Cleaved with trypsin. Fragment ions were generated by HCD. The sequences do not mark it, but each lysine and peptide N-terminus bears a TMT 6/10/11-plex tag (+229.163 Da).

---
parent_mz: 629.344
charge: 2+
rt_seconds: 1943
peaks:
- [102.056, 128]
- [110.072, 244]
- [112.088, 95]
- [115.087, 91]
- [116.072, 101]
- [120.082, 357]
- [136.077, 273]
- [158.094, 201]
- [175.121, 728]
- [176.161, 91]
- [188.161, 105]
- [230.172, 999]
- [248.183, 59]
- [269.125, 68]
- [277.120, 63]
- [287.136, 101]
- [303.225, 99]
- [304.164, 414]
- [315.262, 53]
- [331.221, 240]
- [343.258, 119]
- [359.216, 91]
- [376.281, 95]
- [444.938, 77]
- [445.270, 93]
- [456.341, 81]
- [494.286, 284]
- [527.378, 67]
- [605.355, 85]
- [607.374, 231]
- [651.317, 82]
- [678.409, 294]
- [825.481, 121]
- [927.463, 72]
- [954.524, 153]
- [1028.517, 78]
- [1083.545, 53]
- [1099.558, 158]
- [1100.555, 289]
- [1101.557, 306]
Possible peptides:
1) TYIAFEER, probability 99%
Mods: only the fixed ones; Elemental formula: C55[13C]4H89N12[15N]O17; Share of listed intensity explained: 67%; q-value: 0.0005; Measured neutral mass: 1256.673 Da; Residues whose order the peaks leave open: none
Identified fragments: 102.056: immonium E | 112.088: immonium R-17 | 120.082: immonium F | 136.077: immonium Y | 158.094: y1-17 | 175.121: y1 | 230.172: cleaved tag | 277.120: int. FE | 287.136: y2-17 | 303.225: a1 | 304.164: y2 | 331.221: b1 | 494.286: b2 | 607.374: b3 | 651.317: y5 | 678.409: b4 | 825.481: b5 | 927.463: y7 | 954.524: b6